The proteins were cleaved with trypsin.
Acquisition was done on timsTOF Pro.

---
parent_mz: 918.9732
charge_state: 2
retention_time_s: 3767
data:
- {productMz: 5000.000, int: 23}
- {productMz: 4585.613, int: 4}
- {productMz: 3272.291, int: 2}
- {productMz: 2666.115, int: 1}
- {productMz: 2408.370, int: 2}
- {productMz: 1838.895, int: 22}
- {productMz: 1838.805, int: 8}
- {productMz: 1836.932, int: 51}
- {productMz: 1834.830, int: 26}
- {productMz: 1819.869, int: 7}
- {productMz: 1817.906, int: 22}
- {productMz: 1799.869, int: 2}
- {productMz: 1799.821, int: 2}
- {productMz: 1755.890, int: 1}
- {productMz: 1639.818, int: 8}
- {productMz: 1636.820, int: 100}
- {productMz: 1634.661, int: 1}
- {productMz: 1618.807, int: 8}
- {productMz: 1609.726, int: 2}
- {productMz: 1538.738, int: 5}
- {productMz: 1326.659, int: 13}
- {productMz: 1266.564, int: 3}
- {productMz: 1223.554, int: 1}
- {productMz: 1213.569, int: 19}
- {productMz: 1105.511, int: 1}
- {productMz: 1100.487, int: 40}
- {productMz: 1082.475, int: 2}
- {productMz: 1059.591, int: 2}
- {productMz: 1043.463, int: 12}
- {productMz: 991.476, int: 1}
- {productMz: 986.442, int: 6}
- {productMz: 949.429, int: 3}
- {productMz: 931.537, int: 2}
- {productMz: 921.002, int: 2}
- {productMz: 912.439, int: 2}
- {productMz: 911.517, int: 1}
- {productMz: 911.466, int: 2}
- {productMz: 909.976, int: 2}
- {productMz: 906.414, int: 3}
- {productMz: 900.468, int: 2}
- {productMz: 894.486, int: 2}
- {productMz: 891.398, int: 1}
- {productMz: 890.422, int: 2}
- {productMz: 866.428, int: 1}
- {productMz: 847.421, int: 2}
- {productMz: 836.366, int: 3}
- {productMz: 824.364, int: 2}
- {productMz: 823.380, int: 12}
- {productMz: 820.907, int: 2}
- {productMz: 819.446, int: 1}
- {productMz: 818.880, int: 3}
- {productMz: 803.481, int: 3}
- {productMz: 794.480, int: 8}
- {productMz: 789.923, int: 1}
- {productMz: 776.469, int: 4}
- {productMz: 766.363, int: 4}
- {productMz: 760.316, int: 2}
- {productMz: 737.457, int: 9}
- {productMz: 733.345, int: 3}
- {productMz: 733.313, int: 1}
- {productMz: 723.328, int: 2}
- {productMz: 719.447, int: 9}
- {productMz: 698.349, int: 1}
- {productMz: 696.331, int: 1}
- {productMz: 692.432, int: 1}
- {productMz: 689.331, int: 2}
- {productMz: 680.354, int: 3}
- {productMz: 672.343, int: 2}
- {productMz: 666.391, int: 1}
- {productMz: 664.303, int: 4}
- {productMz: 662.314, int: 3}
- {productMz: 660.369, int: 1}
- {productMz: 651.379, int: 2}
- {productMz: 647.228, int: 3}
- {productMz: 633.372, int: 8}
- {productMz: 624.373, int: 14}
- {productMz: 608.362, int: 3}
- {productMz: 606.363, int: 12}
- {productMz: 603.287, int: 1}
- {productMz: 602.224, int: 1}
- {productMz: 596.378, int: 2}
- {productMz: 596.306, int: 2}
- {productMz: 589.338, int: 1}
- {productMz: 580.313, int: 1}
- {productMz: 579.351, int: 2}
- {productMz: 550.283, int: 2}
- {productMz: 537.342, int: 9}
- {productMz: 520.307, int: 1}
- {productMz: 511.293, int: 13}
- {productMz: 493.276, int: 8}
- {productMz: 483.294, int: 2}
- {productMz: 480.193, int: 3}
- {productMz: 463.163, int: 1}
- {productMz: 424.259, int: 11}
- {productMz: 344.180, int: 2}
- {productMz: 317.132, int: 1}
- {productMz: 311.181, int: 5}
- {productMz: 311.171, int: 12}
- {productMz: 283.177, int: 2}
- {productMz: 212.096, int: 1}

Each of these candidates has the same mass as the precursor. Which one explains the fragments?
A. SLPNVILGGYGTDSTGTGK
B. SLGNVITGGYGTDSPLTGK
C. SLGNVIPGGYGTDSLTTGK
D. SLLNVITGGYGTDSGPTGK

A, i.e. SLPNVILGGYGTDSTGTGK.

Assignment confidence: 99%
Peak assignments: 311.171 int(PNV) | 424.259 int(LPNV) | 483.294 a5 | 493.276 b5-H2O | 511.293 b5 | 537.342 int(PNVIL) | 550.283 y6 | 596.378 a6 | 606.363 b6-H2O | 624.373 b6 | 719.447 b7-H2O | 737.457 b7 | 766.363 y8 | 776.469 b8-H2O | 794.480 b8 | 823.380 y9 | 909.976 prec-H2O²⁺ | 986.442 y10 | 1043.463 y11 | 1082.475 y12-H2O | 1100.487 y12 | 1213.569 y13 | 1326.659 y14 | 1618.807 y17-H2O | 1636.820 y17 | 1836.932 prec